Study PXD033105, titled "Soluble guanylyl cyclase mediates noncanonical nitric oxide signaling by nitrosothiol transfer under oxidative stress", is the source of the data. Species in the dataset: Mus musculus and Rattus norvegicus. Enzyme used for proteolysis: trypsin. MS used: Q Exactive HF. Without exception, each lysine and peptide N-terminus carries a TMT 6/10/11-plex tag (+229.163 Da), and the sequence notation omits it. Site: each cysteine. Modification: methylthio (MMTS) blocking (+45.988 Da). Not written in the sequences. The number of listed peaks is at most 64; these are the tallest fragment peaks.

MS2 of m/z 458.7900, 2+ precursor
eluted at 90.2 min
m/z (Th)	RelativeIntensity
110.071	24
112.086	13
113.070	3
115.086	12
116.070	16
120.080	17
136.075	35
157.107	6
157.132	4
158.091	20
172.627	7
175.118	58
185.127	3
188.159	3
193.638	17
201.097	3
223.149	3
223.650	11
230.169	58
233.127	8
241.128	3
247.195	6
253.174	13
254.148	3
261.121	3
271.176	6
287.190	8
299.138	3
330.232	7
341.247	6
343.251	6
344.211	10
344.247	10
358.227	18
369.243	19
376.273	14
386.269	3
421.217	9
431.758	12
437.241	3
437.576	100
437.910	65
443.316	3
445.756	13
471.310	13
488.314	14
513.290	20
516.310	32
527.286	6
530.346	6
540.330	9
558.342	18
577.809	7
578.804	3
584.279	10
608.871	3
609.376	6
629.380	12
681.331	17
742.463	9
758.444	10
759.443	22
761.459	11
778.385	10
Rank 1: GALSALR
Chance of being right: 0.95
Formula: C37[13C]4H74N11[15N]O11 | Error: -5.5 ppm | Explained intensity: 29% | Backbone bonds with an ion: 6 of 6 | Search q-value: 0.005 | Neutral mass: 915.565 Da | Residues the ladder does not order: none
Ion assignments:
112.086: imm(R-NH3)
157.107: y1-H2O
158.091: y1-NH3
175.118: y1
230.169: cleaved tag
271.176: y2-NH3
287.190: b1
330.232: a2
358.227: b2
443.316: a3
471.310: b3
530.346: a4
540.330: b4-H2O
558.342: b4
629.380: b5
742.463: b6